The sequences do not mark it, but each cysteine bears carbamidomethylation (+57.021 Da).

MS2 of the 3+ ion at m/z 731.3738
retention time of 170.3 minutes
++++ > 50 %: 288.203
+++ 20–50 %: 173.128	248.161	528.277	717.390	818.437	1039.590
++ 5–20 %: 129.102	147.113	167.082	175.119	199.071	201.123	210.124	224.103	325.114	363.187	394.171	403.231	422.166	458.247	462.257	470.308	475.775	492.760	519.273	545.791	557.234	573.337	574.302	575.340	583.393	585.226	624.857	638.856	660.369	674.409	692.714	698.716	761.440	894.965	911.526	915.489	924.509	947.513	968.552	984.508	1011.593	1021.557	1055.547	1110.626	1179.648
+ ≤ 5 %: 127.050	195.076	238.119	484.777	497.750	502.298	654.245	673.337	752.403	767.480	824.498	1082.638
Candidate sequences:
* TVIRLPSGSGAAS[Phospho]PTGSAVDIR: very high
Modifications: phosphorylation on S13
Calculated mass: 2191.0998 Da
Bond coverage: 18 of 21
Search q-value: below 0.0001
Taxon: Homo sapiens
Precursor neutral mass: 2191.100 Da
Order not fixed by the main ion series: T1-V2, I3-R4, P6-S7
Assigned peaks: 173.128 is a2, 175.119 is y1, 201.123 is b2, 288.203 is y2, 403.231 is y3, 458.247 is y9^2+, 470.308 is b4, 475.775 is b10-H2O^2+, 484.777 is b10^2+, 492.760 is y10-H3PO4^2+, 502.298 is y4, 528.277 is y11-H3PO4^2+, 573.337 is y5, 583.393 is b5, 638.856 is b14-H3PO4^2+, 660.369 is y6, 698.716 is prec-H3PO4^3+, 717.390 is y7, 767.480 is b7, 818.437 is y8, 824.498 is b8, 911.526 is b9, 915.489 is y9, 947.513 is y20-H3PO4^2+, 968.552 is b10, 984.508 is y10-H3PO4, 1011.593 is a11, 1039.590 is b11, 1055.547 is y11-H3PO4, 1082.638 is a12, 1110.626 is b12, 1179.648 is b13-H3PO4

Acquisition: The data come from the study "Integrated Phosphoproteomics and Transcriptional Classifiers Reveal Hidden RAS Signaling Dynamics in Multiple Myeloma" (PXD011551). The origin of the sample is Homo sapiens. Experimental condition: health: multiple myeloma; strain: AMO-1; extract: phosphopeptide enrichment (Fe3+-IMAC). The proteins underwent trypsin digestion. Fragment spectra were generated by HCD and measured on Q Exactive Plus.